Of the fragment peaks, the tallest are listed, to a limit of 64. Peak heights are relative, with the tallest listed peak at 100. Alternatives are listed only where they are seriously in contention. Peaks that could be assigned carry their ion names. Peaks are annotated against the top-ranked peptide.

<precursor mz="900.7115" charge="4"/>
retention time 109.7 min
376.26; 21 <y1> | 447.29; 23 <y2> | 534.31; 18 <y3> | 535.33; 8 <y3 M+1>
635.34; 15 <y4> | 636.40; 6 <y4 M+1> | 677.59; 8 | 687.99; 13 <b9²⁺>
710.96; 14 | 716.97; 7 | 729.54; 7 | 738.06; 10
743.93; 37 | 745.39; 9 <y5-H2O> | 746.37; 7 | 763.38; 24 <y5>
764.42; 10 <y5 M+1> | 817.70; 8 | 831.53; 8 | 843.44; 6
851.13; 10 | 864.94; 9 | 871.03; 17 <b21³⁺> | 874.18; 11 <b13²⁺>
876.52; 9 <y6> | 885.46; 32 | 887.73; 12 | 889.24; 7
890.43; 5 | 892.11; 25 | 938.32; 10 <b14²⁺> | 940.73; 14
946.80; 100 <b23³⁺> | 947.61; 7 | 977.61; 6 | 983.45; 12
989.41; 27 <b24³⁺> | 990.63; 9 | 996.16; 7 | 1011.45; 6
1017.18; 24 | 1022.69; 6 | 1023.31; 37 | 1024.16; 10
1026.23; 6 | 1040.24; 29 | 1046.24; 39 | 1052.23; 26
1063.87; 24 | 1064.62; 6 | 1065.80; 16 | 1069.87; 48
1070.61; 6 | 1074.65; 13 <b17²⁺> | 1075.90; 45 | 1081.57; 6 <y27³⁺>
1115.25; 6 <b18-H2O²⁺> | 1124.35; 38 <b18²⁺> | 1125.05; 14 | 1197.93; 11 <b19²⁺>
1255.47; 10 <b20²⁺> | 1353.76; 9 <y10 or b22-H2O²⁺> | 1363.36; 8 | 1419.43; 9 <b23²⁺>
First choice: [TMT6plex]-KGDVVHC[Carbamidomethyl]WYTGTLQDGTVFDTNIQTSAK[TMT6plex] (0.60); K[TMT6plex]GDVVHC[Carbamidomethyl]WYTGTLQDGTVFDTNIQTSAK[TMT6plex] (0.35)
Protein match: Peptidyl-prolyl cis-trans isomerase FKBP3 (FKBP3, Q00688)
Taxon: Homo sapiens

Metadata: The origin of the sample is Homo sapiens. The sample: strain: SH-SY5Y; material: cell lysate; extract: streptavidin enrichment of probe-labelled proteins. enzyme=trypsin. Recorded with CID fragmentation (instrument: Orbitrap Fusion Lumos). Fragment m/z values are accurate only to about 0.5.